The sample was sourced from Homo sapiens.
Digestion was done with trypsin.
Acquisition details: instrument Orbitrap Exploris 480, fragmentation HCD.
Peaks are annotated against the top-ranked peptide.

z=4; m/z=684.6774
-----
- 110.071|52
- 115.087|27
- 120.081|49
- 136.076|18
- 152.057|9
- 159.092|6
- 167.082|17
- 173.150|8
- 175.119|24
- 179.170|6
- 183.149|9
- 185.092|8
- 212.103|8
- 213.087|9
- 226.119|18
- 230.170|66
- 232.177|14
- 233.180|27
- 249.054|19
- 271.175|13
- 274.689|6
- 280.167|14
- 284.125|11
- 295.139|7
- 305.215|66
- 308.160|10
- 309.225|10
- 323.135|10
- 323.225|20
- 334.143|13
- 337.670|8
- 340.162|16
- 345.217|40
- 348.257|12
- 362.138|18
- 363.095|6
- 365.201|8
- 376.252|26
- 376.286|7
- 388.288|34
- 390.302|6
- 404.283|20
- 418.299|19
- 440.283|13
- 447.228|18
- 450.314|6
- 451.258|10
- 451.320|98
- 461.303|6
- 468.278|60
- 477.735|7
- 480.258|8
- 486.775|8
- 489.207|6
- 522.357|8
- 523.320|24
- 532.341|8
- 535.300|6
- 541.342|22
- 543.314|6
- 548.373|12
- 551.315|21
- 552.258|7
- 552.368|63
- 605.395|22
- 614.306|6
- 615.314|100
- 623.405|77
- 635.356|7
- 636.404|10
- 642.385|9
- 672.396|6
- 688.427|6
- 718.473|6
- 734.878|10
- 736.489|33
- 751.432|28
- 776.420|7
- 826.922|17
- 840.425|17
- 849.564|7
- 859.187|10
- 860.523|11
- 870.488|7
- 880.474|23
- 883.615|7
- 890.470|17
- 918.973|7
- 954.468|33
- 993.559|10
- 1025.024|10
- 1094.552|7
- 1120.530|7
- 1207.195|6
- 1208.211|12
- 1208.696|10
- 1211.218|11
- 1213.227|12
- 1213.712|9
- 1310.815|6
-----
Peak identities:
451.320,y1 +K[TMTpro]
883.615,y2 +K[TMTpro]
376.252,b1 +[TMTpro]-A
523.320,b2 +F
636.404,b3 +L
751.432,b4 +D
880.474,b5 +E
993.559,b6 +L
870.488,b10++
348.257,a1
120.081,immonium F
305.215,intact tag
Leading candidate: [TMTpro]-AFLDELK[TMTpro]AENIK[TMTpro]K[TMTpro], very strong, 99%
Elemental formula: C101[13C]28H215N21[15N]8O33
Precursor mass error: +2.4 ppm
Cleavages seen: 9 of 12
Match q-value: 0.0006
From protein: Glutamate carboxypeptidase 2 (FOLH1, Q04609)
Protein's organism: Homo sapiens
Order not shown by the fragments: K7-N10